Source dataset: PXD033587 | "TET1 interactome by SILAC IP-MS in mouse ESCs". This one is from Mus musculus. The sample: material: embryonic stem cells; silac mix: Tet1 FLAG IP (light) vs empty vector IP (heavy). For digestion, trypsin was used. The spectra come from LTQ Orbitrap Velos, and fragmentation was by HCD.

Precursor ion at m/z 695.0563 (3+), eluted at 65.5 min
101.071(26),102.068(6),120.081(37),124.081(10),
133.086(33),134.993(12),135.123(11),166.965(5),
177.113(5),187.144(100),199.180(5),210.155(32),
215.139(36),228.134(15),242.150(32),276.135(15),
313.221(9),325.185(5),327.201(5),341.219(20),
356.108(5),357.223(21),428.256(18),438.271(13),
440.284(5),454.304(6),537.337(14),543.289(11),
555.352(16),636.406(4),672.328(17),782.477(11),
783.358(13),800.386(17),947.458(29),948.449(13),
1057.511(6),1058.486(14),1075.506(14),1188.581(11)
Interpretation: TLAGLVVQLLQFQEDAFGK(+6)
Probability correct: 99%
Runners-up: nothing close
Chemical formula: C90[13C]6H153N23O28
Theoretical neutral mass: 2082.1457 Da
Mass error: +0.7 ppm
Intensity explained: 83%
Organism: Mus musculus
Measured neutral mass: 2082.147 Da
Matched peaks: 101.07 -> Q immonium; 120.08 -> F immonium; 135.12 -> y1-H2O+; 187.14 -> a2+; 210.16 -> y2+; 215.14 -> b2+; 228.13 -> VQ internal; 242.15 -> QL internal; 276.14 -> QF internal; 325.19 -> b4-H2O+; 327.20 -> VVQ internal; 341.22 -> VQL internal; 357.22 -> y3+; 428.26 -> y4+; 438.27 -> b5-H2O+; 440.28 -> LVVQ internal; 454.30 -> VQLL internal; 537.34 -> b6-H2O+; 543.29 -> y5+; 555.35 -> b6+; 636.41 -> b7-H2O+; 672.33 -> y6+; 782.48 -> b8+; 783.36 -> y7-NH3+; 800.39 -> y7+; 947.46 -> y8+; 1057.51 -> y9-H2O+; 1058.49 -> y9-NH3+; 1075.51 -> y9+